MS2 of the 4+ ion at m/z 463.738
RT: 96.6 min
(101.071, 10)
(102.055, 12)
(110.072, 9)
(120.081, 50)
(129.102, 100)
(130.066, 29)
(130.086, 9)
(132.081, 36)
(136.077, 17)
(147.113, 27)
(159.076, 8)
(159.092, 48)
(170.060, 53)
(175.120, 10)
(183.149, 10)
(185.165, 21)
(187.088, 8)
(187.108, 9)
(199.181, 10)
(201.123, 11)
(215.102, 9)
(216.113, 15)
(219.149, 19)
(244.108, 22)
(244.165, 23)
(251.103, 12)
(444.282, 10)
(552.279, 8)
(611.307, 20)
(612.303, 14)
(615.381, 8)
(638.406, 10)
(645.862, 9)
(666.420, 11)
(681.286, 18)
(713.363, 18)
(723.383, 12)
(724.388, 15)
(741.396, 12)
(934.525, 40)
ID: WTNVKPQVDLIEFPK + a calcium ion in place of two protons (+37.947 Da) (site open)
P(correct): 40%
Next best: nothing close
Observed mass: 1850.923 Da
Interpreted peaks:
(101.071, 10) imm. Q
(102.055, 12) imm. E
(110.072, 9) ?
(120.081, 50) imm. F
(129.102, 100) y1-H2O
(130.066, 29) ?
(130.086, 9) y1-NH3
(132.081, 36) ?
(136.077, 17) ?
(147.113, 27) y1
(159.076, 8) ?
(159.092, 48) imm. W
(170.060, 53) ?
(175.120, 10) ?
(183.149, 10) ?
(185.165, 21) ?
(187.088, 8) ?
(187.108, 9) ?
(199.181, 10) ?
(201.123, 11) ?
(215.102, 9) ?
(216.113, 15) ?
(219.149, 19) ?
(244.108, 22) ?
(244.165, 23) y2
(251.103, 12) ?
(444.282, 10) ?
(552.279, 8) ?
(611.307, 20) ?
(612.303, 14) y10^2
(615.381, 8) ?
(638.406, 10) ?
(645.862, 9) ?
(666.420, 11) ?
(681.286, 18) ?
(713.363, 18) ?
(723.383, 12) ?
(724.388, 15) ?
(741.396, 12) ?
(934.525, 40) ?

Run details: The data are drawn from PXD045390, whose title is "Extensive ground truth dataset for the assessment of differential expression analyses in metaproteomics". The enzyme used for digestion was trypsin. Instrument used: Orbitrap Exploris 480. Fragmentation used: HCD.